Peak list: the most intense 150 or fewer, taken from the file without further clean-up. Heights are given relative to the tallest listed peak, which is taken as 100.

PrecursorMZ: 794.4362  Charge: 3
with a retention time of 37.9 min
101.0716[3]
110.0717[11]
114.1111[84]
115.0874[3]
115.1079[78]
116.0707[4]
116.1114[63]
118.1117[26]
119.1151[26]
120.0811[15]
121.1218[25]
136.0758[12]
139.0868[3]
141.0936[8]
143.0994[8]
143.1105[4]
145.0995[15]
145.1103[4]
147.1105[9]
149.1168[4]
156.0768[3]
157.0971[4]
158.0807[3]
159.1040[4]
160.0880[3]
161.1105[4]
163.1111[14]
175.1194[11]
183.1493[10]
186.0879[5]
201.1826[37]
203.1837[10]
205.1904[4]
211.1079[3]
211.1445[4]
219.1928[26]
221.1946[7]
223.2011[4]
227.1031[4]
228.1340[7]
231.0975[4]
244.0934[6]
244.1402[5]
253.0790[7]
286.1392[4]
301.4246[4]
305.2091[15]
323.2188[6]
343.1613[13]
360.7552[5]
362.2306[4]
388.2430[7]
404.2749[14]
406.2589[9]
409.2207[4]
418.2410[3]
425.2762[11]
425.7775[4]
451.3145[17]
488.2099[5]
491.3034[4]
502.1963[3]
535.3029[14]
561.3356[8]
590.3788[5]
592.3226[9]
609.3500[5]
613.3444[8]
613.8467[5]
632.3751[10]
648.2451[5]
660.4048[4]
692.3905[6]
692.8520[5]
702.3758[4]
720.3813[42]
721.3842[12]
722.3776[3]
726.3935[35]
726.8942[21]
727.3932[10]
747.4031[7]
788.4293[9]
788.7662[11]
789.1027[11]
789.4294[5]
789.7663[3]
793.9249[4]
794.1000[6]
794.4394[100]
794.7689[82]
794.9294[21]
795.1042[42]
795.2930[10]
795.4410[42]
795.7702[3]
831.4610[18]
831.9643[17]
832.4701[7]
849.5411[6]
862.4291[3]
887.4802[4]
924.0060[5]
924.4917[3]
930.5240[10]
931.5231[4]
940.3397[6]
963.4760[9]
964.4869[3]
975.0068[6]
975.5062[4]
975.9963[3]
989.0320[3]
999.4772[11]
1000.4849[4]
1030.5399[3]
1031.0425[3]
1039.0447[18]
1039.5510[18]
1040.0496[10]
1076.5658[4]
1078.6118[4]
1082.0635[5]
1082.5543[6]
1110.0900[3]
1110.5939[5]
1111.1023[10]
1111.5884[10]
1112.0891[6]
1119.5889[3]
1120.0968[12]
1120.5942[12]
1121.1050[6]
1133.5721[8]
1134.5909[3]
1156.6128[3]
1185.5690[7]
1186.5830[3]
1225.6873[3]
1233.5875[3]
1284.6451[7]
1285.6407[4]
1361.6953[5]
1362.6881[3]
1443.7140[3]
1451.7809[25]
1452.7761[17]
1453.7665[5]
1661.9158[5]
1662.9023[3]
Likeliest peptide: [iTRAQ8plex]-TEGQPLPEFNDELRK[iTRAQ8plex] - 0.99
PTMs: an iTRAQ 8-plex tag on the N-terminus and an iTRAQ 8-plex tag on K15
Elemental formula: C91[13C]14H169N27[15N]2O33
Theoretical neutral mass: 2380.2848 Da
Precursor mass error: +0.8 ppm
Intensity explained: 57%
Bond coverage: 10 of 14
From protein: Putative caprin-1-like isoform X2 (C7M84_000474, A0A423TWD5)
Taxon: Penaeus vannamei
Measured neutral mass: 2380.287 Da
Annotation: Q immonium 101.07, reporter ion 114.11, reporter ion 115.11, reporter ion 116.11, reporter ion 118.11, reporter ion 119.12, reporter ion 121.12, y3 2+ 360.76, b1 406.26, y4 2+ 425.28, y4 2+ 13C 425.78, y1 451.31, PEFN internal 488.21, b2 535.30, b3 592.32, y7 2+ 613.34, y7 2+ 13C 613.85, a4 692.39, b4-H2O 702.38, b4 720.38, b4 13C 721.38, y9 2+ 726.39, y9 2+ 13C 726.89, y9 2+ 13C2 727.39, prec-H2O 3+ 788.43, prec-H2O 3+ 13C 788.77, prec-H2O 3+ 13C2 789.10, prec 3+ 794.44, prec 3+ 13C 794.77, prec 3+ 13C2 795.10, prec 3+ 13C3 795.44, y11 2+ 831.46, y11 2+ 13C 831.96, y11 2+ 13C2 832.47, y4 849.54, y13 2+ 924.01, b6 930.52, b6 13C 931.52, y6 1078.61, b8 1156.61, y7 1225.69, y9 1451.78, y9 13C 1452.78, y11 1661.92

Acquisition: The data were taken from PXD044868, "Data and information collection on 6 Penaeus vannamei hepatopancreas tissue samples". Source species: Penaeus vannamei. Sample details: material: hepatopancreas; treatment: white spot syndrome virus infection; time: 12 h post infection. Protease used: trypsin. The spectra were recorded on Q Exactive HF.